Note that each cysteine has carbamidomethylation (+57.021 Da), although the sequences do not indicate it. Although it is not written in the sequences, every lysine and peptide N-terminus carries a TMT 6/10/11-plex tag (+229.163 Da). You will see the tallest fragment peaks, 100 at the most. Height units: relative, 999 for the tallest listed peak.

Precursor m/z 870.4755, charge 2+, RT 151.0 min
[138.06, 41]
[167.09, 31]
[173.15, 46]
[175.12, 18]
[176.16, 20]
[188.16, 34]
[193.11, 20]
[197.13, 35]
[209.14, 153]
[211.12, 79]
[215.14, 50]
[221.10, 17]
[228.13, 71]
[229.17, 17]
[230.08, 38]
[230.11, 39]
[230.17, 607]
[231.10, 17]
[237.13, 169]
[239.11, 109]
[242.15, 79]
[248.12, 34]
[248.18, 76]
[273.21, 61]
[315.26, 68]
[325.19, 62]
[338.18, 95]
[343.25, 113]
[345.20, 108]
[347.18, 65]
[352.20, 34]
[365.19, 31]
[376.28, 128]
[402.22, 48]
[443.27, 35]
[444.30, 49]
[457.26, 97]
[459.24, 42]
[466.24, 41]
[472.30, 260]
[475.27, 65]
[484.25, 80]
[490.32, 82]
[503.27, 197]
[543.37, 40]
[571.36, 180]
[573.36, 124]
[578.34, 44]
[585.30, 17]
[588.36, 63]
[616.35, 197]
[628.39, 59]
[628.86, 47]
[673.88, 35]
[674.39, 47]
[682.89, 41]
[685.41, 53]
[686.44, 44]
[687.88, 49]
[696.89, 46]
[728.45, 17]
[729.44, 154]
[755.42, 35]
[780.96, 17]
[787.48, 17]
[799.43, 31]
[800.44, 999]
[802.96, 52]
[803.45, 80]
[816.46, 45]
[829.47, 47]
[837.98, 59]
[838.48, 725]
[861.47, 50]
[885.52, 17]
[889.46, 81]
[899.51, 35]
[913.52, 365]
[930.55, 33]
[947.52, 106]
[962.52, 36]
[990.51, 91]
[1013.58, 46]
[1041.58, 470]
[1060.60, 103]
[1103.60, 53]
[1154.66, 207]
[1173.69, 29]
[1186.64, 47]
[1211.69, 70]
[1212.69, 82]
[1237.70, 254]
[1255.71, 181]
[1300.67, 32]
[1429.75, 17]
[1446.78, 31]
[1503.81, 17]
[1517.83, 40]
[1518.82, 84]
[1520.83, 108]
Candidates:
1) DGTILCTLM[+15.9949]NK (confidence 99%)
Elemental formula: C68[13C]8H132N16[15N]2O23S2
Monoisotopic mass: 1738.9363 Da
Bond coverage: 10 of 10
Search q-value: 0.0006
Protein: Calponin-2 (CNN2, Q99439)
Protein positions: 56-66
Taxon: Homo sapiens
Precursor neutral mass: 1738.936 Da
Fragment annotation: 376.28: y1 | 490.32: y2 | 345.20: b1 | 402.22: b2 | 503.27: b3 | 616.35: b4 | 729.44: b5 | 889.46: b6 | 990.51: b7 | 1103.60: b8 | 573.36: y3-CH4SO | 686.44: y4-CH4SO | 787.48: y5-CH4SO | 947.52: y6-CH4SO | 1060.60: y7-CH4SO | 1173.69: y8-CH4SO | 1186.64: b9-CH4SO | 1300.67: b10-CH4SO | 475.27: a3 | 588.36: a4 | 962.52: a7 | 838.48: prec-CH4SO^2 | 861.47: prec-H2O^2 | 230.17: tag ion
Probably mixed in: LEVGGDIQLTHVQT (2+), giving 248.12: y2 | 472.30: b2 | 484.25: y4 | 571.36: b3 | 585.30: y5 | 628.39: b4 | 685.41: b5 | 800.44: b6 | 913.52: b7 | 1041.58: b8 | 1154.66: b9 | 1255.71: b10

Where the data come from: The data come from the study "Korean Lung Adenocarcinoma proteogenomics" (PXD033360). The sample material stems from Homo sapiens. Conditions of this sample: material: lung tissue; clinical group: never-smoker lung adenocarcinoma without EGFR or ALK alteration; extract: tryptic peptides, high-pH reversed-phase fraction, global proteome; fraction: 10. Protein cleavage by trypsin. Acquired on Q Exactive with HCD.